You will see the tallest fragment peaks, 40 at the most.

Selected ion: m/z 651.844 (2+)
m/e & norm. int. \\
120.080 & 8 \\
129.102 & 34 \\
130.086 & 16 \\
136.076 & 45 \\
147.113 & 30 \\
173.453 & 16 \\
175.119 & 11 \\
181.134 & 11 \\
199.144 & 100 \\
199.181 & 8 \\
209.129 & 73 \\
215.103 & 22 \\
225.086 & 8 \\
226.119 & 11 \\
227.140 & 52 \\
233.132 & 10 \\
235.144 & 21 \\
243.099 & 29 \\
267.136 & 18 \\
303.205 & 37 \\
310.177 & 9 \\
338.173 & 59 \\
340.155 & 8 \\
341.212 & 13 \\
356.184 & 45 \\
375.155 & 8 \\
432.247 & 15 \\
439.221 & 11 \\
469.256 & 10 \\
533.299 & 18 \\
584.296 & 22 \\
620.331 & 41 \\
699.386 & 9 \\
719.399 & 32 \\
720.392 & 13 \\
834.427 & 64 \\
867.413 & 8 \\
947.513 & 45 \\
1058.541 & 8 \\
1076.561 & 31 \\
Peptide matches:
1. (+26)-LSEIDVSTEGVK - high, 85%
Modifications: an acetaldehyde adduct on the N-terminus | Monoisotopic mass: 1301.6715 Da | Matched intensity: 73% | Bonds covered: 9 of 11 | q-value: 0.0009
Peaks accounted for:
mz,ion
199.144,a2
209.129,b2-H2O
834.427,y8
338.173,b3-H2O
227.140,b2
947.513,y9
356.184,b3
620.331,y6
303.205,y3
129.102,y1-H2O
719.399,y7
1076.561,y10
147.113,y1
215.103,int(DV)
584.296,b5
533.299,y5
130.086,y1-NH3
432.247,y4
1058.541,y10-H2O
375.155,int(STEG)

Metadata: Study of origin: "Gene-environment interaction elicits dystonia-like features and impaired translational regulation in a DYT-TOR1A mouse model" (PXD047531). In terms of species, the sample is from Mus musculus. The sample: material: cerebral cortex; treatment: naive (no nerve injury); fraction: 5. Protein digestion was performed with trypsin. Instrument: Orbitrap Fusion; fragmentation: HCD.